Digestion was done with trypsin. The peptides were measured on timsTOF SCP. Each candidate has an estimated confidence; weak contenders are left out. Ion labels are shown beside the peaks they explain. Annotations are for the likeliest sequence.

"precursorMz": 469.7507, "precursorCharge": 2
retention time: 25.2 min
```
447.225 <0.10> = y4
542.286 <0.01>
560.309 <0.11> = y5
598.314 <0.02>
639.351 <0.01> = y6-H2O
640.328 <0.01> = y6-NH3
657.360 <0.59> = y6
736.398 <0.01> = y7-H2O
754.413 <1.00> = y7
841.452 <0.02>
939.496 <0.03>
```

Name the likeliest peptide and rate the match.
PSPPLSQGR
Estimated confidence: confident, 99%

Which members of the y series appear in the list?
y4, y5, y6 and y7.

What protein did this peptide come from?
Laccase BP76 (A0A0S3AND7), residues 478 to 486.

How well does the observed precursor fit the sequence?
We calculate m/z 469.7563, so the error is -12.0 ppm.